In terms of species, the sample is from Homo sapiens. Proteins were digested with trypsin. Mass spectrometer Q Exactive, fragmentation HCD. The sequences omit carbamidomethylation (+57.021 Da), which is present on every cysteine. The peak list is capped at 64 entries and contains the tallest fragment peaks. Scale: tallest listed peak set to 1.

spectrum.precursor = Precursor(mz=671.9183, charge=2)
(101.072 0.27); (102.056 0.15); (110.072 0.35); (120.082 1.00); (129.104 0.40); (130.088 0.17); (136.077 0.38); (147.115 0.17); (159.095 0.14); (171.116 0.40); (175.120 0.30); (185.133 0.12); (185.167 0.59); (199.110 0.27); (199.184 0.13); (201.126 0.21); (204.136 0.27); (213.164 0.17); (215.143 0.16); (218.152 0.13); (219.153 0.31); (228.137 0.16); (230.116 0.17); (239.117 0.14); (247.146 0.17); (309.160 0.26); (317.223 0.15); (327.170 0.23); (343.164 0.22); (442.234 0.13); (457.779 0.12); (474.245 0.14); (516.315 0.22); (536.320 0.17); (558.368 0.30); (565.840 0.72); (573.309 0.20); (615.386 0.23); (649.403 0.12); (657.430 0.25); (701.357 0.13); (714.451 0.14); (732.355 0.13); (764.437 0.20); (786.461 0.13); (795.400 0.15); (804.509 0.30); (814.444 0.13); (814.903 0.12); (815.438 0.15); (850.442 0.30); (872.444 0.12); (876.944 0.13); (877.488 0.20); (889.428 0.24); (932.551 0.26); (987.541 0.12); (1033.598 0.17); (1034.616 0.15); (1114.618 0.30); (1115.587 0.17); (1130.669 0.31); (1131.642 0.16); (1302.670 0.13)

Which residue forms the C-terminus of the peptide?
Lysine (K).

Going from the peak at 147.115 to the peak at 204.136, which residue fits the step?
Gap: 57.021 | Match: glycine (G) | Residue mass: 57.021

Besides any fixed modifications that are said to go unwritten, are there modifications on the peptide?
Modifications to report: none.

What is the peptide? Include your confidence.
  LVPTQFVGAIIGK (confident)

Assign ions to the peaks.
101.072 (immonium Q) | 120.082 (immonium F) | 129.104 (y1-H2O) | 130.088 (y1-NH3) | 147.115 (y1) | 185.167 (a2) | 204.136 (y2) | 213.164 (b2) | 228.137 (int(VGA)) | 309.160 (int(PTQ-H2O)) | 317.223 (y3) | 327.170 (int(PTQ)) | 558.368 (y6) | 565.840 (y11^2) | 573.309 (int(PTQFV)) | 657.430 (y7) | 804.509 (y8) | 1130.669 (y11)

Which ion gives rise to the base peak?
What appears at m/z 120.082 is immonium F, namely the immonium ion of phenylalanine.

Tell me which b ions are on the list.
b2.

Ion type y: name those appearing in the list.
y1, y2, y3, y6, y7, y8 and y11.